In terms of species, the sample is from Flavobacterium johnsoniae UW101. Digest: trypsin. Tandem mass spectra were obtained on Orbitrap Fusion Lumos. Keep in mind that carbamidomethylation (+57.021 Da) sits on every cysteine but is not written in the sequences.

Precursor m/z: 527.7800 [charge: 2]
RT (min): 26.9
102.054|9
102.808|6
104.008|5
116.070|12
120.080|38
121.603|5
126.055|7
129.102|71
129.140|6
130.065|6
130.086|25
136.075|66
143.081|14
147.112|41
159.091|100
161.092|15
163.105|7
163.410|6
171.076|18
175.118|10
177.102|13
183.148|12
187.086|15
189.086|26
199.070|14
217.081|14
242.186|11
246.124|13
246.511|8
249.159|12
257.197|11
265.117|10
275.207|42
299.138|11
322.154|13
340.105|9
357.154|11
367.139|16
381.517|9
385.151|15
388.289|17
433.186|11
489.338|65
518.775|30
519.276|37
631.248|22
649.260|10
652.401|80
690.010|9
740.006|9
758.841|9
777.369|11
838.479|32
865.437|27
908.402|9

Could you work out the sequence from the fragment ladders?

The neutral mass of the precursor (m/z 527.7800, 2+) is 1053.545 Da.

y ions, from the C-terminus, starting at water plus a proton (19.018):
y1 147.112: +128.094 = K
y2 275.207: +128.095 = K
y3 388.289: +113.082 = L/I
y4 489.338: +101.049 = T
y5 652.401: +163.063 = Y
y6 838.479: +186.078 = W
End of the y ladder to MH+: 216.07 = perhaps D + T, or E + S (order unknown)

Result: {216.07}WYTLKK, incomplete where a mass is shown. Read L as L or I.

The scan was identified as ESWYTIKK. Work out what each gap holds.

- ES: calculated 216.075, observed 216.07
The whole peptide comes to 1053.549 Da, against 1053.545 measured.

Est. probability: 0.99
Marked peaks: 102.054: a1 | 129.102: y1-H2O | 130.086: y1-NH3 | 136.075: Imm-Y | 147.112: y1 | 159.091: Imm-W | 189.086: a2 | 199.070: b2-H2O | 217.081: b2 | 242.186: internal IK | 257.197: y2-H2O | 265.117: internal YT | 275.207: y2 | 385.151: b3-H2O | 388.289: y3 | 489.338: y4 | 518.775: precursor-H2O++ | 519.276: precursor-H2O++ isotope | 649.260: b5-H2O | 652.401: y5 | 838.479: y6